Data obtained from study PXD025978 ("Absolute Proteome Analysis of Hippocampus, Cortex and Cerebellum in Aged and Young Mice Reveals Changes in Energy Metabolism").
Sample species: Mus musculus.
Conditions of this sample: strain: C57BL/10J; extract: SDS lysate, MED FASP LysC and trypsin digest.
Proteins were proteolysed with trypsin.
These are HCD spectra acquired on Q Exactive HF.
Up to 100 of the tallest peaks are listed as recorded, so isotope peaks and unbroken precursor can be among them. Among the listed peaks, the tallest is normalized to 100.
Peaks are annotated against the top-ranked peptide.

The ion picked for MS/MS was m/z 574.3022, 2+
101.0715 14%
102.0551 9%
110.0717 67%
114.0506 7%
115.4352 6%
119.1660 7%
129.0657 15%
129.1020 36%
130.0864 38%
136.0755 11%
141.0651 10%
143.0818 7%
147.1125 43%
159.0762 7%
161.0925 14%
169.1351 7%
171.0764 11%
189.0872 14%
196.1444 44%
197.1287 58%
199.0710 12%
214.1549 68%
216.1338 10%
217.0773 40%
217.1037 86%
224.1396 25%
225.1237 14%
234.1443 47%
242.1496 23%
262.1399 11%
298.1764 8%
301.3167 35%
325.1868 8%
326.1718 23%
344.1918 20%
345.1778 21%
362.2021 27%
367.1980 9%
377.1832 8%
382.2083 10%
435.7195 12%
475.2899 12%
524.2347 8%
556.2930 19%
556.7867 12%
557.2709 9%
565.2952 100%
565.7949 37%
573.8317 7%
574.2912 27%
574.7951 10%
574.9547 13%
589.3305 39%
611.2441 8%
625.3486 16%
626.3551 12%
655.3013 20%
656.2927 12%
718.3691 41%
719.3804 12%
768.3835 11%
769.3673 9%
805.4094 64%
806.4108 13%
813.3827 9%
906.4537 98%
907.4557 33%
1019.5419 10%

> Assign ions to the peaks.
147.1125 y1
234.1443 y2
362.2021 y3
475.2899 y4
589.3305 y5
718.3691 y6
805.4094 y7
906.4537 y8
1019.5419 y9
242.1496 b2
129.1020 y1-18
130.0864 y1-17
216.1338 y2-18
344.1918 y3-18
345.1778 y3-17
224.1396 b2-18
225.1237 b2-17
325.1868 b3-18
326.1718 b3-17
655.3013 b6-18
656.2927 b6-17
768.3835 b7-18
769.3673 b7-17
101.0715 a1
214.1549 a2
565.2952 parent-18^2
161.0925 internal TS-28
171.0764 internal TS-18
189.0872 internal TS
102.0551 imm. E
565.7949 parent-18^2+i
806.4108 y7+i
907.4557 y8+i

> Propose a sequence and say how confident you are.
QLTSENLQSK (0.99)

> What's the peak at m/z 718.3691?
The peak at m/z 718.3691 is assigned to y6, which represents the last 6 residues (ENLQSK), charge 1+.

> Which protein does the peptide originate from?
Electron transfer flavoprotein-ubiquinone oxidoreductase, mitochondrial (Etfdh, Q921G7), residues 416 to 425.

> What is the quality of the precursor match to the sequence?
The calculated value is m/z 574.3013, and the resulting error is +1.6 ppm.

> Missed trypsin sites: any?
None.